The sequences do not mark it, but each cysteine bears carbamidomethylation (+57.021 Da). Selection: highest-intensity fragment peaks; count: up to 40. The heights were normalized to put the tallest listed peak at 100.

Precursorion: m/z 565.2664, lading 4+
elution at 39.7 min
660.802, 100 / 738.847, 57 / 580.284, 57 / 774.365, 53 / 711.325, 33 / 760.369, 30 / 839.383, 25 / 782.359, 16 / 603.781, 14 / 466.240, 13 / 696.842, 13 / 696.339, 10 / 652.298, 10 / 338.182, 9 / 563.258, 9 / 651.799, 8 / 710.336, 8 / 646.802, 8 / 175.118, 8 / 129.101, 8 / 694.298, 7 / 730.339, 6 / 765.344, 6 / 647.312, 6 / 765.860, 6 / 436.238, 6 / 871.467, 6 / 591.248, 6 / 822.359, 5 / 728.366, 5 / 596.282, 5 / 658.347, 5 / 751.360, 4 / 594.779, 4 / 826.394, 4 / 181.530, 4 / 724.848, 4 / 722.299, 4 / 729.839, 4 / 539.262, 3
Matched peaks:
* 175.118 = y_1
* 338.182 = y_2
* 466.240 = y_3
* 539.262 = b_8(2+)
* 563.258 = y_4-NH3
* 580.284 = y_4
* 594.779 = b_9-H2O(2+)
* 603.781 = b_9(2+)
* 651.799 = b_10-H2O(2+)
* 652.298 = b_10-H2O(2+)+i
* 660.802 = b_10(2+)
* 694.298 = y_5-NH3
* 710.336 = b_11(2+)
* 711.325 = y_5
* 729.839 = b_12-H2O(2+)
* 730.339 = b_12-NH3(2+)
* 738.847 = b_12(2+)
* 774.365 = b_13(2+)
* 782.359 = y_6
* 822.359 = y_7-NH3
* 839.383 = y_7
ID: EFRPFRDEENVGAMNQYR [99%]
Mods: none
Calculated mass: 2257.0334 Da
Precursor error: +1.3 ppm
Intensity explained: 76%
Bonds covered: 10 of 17
Protein match: Serine/threonine-protein kinase RIO2 (RIOK2, Q9BVS4)
Organism: Homo sapiens
Observed mass: 2257.036 Da
Stretches of unproven order: E1-E8

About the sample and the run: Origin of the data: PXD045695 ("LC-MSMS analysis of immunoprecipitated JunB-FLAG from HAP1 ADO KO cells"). Sample species: Homo sapiens. Sample details: strain: HAP1; material: cells; genotype: ADO knockout, transfected with JUNB-FLAG plasmid; health: chronic myelogenous leukemia derived cell line; treatment: non-targeting control siRNA; dose: 25 nM siRNA; medium: IMDM; extract: JUNB-FLAG immunoprecipitation (Flag-Trap), Arg-C digest. Data were collected with HCD fragmentation on Orbitrap Eclipse.